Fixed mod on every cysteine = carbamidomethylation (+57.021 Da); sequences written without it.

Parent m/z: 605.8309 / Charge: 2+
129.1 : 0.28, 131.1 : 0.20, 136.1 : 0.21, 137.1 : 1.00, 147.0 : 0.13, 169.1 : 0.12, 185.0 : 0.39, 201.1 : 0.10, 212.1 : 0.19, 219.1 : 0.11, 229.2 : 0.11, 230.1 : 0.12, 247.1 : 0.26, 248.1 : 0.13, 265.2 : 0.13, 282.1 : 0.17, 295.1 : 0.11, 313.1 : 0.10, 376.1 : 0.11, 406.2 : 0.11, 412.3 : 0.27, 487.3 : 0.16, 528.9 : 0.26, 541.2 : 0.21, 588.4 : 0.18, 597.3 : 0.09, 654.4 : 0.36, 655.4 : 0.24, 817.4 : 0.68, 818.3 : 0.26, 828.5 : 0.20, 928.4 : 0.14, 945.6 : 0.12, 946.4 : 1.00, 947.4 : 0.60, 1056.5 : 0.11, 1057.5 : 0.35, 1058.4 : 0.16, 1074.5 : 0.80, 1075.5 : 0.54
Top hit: K[Label:13C(6)15N(2)]QEYLEVQR[Label:13C(6)15N(4)] (confidence 0.99)
Precursor error: -0.0 ppm
Intensity explained: 65%
Cleavages seen: 8 of 8
Protein: Hepatocyte growth factor-regulated tyrosine kinase substrate (HGS, O14964)
Position in protein: 521-529
Protein's organism: Homo sapiens
Measured neutral mass: 1209.647 Da
Order not fixed by the main ion series: none
Explained peaks:
185.0 y_1
313.1 y_2
412.3 y_3
541.2 y_4
654.4 y_5
817.4 y_6
946.4 y_7
1074.5 y_8
265.2 b_2
295.1 y_2-H2O
928.4 y_7-H2O
1056.5 y_8-H2O
1057.5 y_8-NH3
528.9 y_8-H2O++
247.1 b_2-H2O
376.1 b_3-H2O
136.1 immonium Y
818.3 y_6 iso1
947.4 y_7 iso1
1058.4 y_8-NH3 iso1
1075.5 y_8 iso1

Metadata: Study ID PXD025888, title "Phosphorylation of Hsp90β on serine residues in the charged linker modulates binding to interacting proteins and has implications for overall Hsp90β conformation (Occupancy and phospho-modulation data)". Sample from Homo sapiens. Run on Orbitrap Fusion. Fragments were measured at unit resolution, so match them within 0.5 m/z.